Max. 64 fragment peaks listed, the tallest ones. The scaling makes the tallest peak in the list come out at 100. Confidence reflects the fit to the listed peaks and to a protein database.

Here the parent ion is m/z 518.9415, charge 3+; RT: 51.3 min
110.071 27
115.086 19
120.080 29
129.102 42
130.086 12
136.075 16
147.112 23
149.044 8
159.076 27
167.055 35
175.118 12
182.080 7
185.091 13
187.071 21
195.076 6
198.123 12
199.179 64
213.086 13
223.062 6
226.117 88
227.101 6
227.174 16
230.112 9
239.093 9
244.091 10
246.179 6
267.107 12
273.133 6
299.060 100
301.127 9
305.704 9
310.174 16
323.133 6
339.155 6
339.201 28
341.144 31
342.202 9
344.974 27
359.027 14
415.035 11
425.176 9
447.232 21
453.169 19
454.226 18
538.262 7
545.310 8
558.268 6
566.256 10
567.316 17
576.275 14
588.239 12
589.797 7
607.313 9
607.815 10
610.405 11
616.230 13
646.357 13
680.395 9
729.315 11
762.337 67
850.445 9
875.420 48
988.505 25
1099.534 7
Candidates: {"ILDPQIIGEEHYK": "very high, 99%"}
Modified residues: none | Intensity explained: 46% | Backbone bonds with an ion: 9 of 12 | Protein match: ATP synthase subunit beta (atpD, A0A0K2G7Z8) | Residues whose order the peaks leave open: P4-Q5, G8-E9
Labelled peaks:
| m/z | ion |
|---|---|
| 147.11 | y1 |
| 310.17 | y2 |
| 447.23 | y3 |
| 576.28 | y4 |
| 762.34 | y6 |
| 875.42 | y7 |
| 988.51 | y8 |
| 607.31 | y10²⁺ |
| 227.17 | b2 |
| 342.20 | b3 |
| 567.32 | b5 |
| 680.40 | b6 |
| 129.10 | y1-H2O |
| 130.09 | y1-NH3 |
| 558.27 | y4-H2O |
| 1099.53 | y9-NH3 |
| 199.18 | a2 |
| 339.20 | PQI internal |
| 341.14 | DPQ internal |
| 453.17 | GEEH internal |
| 454.23 | LDPQ internal |
| 110.07 | imm(H) |
| 136.08 | imm(Y) |
| 607.82 | y10²⁺ 13C |
Probably co-isolated: DAGFTGPLMK, 2+, precursor 518.76. Ions: b2 187.07, b3 244.09, y5 545.31, y6 646.36, y8 850.45

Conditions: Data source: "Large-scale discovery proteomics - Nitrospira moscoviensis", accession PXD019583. The sample originates from Nitrospira moscoviensis. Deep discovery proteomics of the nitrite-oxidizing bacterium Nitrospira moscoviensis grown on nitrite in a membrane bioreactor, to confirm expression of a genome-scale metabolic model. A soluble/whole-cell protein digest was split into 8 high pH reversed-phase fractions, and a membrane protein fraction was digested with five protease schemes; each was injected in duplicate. Sample details: run type: fraction series; strain: M-1; genome: NZ_CP011801.1; material: cells; medium: NOB mineral salts medium with nitrite; setting: membrane bioreactor, steady state; extract: soluble protein fraction, high pH reversed-phase fractionated; fraction: high pH fraction 3. Protein cleavage by trypsin. Run on Q Exactive.